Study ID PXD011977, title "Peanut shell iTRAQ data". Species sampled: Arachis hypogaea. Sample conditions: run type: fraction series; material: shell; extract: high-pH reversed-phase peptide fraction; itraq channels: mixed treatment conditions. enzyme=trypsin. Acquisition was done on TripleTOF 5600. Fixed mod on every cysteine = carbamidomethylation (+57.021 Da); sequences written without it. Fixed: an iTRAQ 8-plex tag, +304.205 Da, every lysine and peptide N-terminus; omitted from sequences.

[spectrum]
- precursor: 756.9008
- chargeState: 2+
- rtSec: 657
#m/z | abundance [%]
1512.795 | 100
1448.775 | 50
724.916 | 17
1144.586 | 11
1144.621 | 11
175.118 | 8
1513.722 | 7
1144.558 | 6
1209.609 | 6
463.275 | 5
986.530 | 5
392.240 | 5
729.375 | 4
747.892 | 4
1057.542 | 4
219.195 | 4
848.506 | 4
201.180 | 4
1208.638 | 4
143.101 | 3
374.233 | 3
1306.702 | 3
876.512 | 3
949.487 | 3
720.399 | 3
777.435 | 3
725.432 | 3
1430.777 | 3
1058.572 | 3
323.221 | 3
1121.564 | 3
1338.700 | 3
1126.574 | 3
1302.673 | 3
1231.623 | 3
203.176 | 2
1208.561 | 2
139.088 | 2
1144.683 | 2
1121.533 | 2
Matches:
1. SATGVGVM(ox)LSDR | strong, 90%
Modified residues: oxidation on M8; Elemental formula: C55[13C]7H109N18[15N]O22S; Theoretical neutral mass: 1511.7920 Da; Precursor error: -3.3 ppm; Share of listed intensity explained: 45%; Backbone bonds with an ion: 6 of 11; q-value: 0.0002; Order taken from the database: G4-G6, M8-D11
Fragment assignments: parent = 1512.795, y1 = 175.118, b2 = 463.275, y10-CH4SO = 986.530, b1 = 392.240, parent-H2O(2+) = 747.892, b7 = 876.512, y9 = 949.487, b6 = 777.435, y11 = 1121.564, b11 = 1338.700